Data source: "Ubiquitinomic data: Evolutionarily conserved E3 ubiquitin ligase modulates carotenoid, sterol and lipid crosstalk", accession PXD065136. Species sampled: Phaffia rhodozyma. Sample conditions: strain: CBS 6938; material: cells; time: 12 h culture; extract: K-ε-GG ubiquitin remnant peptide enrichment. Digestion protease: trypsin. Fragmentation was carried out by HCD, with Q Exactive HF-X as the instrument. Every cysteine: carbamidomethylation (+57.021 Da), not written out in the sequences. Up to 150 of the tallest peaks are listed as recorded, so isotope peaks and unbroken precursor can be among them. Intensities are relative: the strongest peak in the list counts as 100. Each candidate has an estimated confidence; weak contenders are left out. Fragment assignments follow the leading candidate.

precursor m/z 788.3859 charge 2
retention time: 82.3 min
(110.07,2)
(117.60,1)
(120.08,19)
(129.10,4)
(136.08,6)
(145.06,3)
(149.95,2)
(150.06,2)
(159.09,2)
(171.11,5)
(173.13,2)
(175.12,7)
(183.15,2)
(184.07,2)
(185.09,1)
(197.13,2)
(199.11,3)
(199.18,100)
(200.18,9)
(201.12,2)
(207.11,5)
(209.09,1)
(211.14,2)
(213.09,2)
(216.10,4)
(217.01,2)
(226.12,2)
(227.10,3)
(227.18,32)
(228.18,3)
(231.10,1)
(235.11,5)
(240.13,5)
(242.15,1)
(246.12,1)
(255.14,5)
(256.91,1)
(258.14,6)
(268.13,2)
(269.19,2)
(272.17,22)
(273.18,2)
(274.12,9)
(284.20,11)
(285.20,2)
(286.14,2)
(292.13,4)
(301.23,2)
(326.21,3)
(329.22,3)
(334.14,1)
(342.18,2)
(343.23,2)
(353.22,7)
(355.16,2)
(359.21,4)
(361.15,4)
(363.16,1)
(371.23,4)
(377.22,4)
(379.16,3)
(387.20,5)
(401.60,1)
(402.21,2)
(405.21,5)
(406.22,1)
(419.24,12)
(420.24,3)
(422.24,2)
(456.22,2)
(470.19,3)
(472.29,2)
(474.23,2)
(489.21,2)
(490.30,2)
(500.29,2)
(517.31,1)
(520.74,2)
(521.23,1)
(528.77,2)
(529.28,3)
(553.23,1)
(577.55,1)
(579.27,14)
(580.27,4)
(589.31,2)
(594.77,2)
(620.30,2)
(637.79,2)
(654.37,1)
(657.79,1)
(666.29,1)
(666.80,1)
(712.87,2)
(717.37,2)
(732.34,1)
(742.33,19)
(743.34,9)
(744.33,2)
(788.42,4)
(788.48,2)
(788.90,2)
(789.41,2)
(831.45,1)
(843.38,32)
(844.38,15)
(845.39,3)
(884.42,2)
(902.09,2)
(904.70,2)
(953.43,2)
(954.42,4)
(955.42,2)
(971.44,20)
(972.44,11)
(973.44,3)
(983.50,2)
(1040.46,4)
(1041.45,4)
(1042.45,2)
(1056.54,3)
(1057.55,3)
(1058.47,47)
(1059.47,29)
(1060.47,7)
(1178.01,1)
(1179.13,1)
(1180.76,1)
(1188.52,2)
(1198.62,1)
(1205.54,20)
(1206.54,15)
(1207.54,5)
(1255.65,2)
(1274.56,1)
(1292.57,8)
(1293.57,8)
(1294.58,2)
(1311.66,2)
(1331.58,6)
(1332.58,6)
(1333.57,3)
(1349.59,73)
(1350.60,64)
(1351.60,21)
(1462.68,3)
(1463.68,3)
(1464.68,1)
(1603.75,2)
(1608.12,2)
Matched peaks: 120.08 -> immonium F; 136.08 -> immonium Y; 145.06 -> internal GS; 171.11 -> internal IG; 175.12 -> y(1); 199.18 -> a(2); 200.18 -> a(2) isotope; 207.11 -> internal SF-CO; 216.10 -> internal SQ; 227.18 -> b(2); 228.18 -> b(2) isotope; 235.11 -> internal SF; 240.13 -> internal IGS-H2O; 255.14 -> y(2)-NH3; 258.14 -> internal IGS; 272.17 -> y(2); 273.18 -> y(2) isotope; 274.12 -> internal GSF-H2O; 284.20 -> b(3); 285.20 -> b(3) isotope; 292.13 -> internal GSF; 343.23 -> a(4); 353.22 -> b(4)-H2O; 363.16 -> internal FSQ; 371.23 -> b(4); 379.16 -> internal GSFS; 402.21 -> y(3)-NH3; 405.21 -> internal IGSF; 406.22 -> internal IGSF isotope; 419.24 -> y(3); 420.24 -> y(3) isotope; 500.29 -> b(5)-H2O; 520.74 -> y(8)-H2O²⁺; 521.23 -> y(8)-H2O²⁺ isotope; 579.27 -> y(4); 580.27 -> y(4) isotope; 637.79 -> y(10)-H2O²⁺; 666.29 -> y(11)-H2O²⁺; 666.80 -> y(11)-H2O²⁺ isotope; 742.33 -> y(5); 743.34 -> y(5) isotope; 744.33 -> y(5) 2nd isotope; 843.38 -> y(6); 844.38 -> y(6) isotope; 845.39 -> y(6) 2nd isotope; 953.43 -> y(7)-H2O; 954.42 -> y(7)-NH3; 955.42 -> y(7)-NH3 isotope; 971.44 -> y(7); 972.44 -> y(7) isotope; 973.44 -> y(7) 2nd isotope; 1040.46 -> y(8)-H2O; 1041.45 -> y(8)-NH3; 1042.45 -> y(8)-NH3 isotope; 1058.47 -> y(8); 1059.47 -> y(8) isotope; 1060.47 -> y(8) 2nd isotope; 1188.52 -> y(9)-NH3; 1205.54 -> y(9); 1206.54 -> y(9) isotope; 1207.54 -> y(9) 2nd isotope; 1274.56 -> y(10)-H2O; 1292.57 -> y(10); 1293.57 -> y(10) isotope; 1294.58 -> y(10) 2nd isotope; 1331.58 -> y(11)-H2O; 1332.58 -> y(11)-H2O isotope; 1349.59 -> y(11); 1350.60 -> y(11) isotope; 1351.60 -> y(11) 2nd isotope; 1462.68 -> y(12); 1463.68 -> y(12) isotope; 1464.68 -> y(12) 2nd isotope
Peptide matches:
  IIGSFSQTYCFPR 0.99
Modifications: only the fixed ones; Molecular formula: C72H106N18O20S; Calculated monoisotopic mass: 1574.7551 Da; Explained intensity: 84%; Taxon: Phaffia rhodozyma; Precursor neutral mass: 1574.757 Da; Residues whose order the peaks leave open: none